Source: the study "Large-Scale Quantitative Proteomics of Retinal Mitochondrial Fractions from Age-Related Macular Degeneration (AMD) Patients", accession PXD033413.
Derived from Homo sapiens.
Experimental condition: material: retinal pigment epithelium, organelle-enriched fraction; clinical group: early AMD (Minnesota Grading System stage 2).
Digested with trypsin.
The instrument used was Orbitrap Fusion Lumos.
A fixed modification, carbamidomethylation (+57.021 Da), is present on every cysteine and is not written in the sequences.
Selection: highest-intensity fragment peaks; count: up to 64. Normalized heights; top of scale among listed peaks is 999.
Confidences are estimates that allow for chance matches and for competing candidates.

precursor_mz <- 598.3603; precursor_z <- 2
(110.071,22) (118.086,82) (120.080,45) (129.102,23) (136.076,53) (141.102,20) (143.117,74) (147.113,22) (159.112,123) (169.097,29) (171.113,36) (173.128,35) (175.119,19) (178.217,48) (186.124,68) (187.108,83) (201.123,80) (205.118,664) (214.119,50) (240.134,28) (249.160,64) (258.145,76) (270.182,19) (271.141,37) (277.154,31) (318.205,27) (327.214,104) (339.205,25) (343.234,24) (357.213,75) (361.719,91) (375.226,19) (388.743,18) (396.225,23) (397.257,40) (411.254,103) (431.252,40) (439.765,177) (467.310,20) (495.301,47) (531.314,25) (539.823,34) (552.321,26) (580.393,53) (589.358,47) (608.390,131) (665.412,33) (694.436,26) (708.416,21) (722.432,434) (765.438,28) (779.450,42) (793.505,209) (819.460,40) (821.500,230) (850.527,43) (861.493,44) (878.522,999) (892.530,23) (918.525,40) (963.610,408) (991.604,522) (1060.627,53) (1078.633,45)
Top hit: GIRPAINVGLSV
Certainty: almost certain
Molecular formula: C53H94N16O15
Monoisotopic mass: 1194.7085 Da
Share of listed intensity explained: 87%
Specificity: one end was not made by the enzyme
Order not fixed by the main ion series: G1-I2, P4-A5
Peak assignments: 118.09 y1, 205.12 y2, 318.21 y3, 375.23 y4, 171.11 b2, 327.21 b3, 495.30 b5, 608.39 b6, 722.43 b7, 361.72 b7++, 821.50 b8, 411.25 b8++, 878.52 b9, 439.77 b9++, 991.60 b10, 1078.63 b11, 539.82 b11++, 187.11 y2-H2O, 357.21 y4-H2O, 861.49 b9-NH3, 431.25 b9-NH3++, 1060.63 b11-H2O, 531.31 b11-NH3++, 143.12 a2, 467.31 a5, 580.39 a6, 694.44 a7, 793.51 a8, 850.53 a9, 963.61 a10, 589.36 prec-H2O++, 141.10 PA-CO internal, 169.10 PA internal, 173.13 LS-CO internal, 186.12 NV-CO internal, 201.12 LS internal, 214.12 NV internal, 240.13 GLS-H2O internal, 258.15 GLS internal, 270.18 VGL internal, 271.14 NVG internal, 396.23 PAIN internal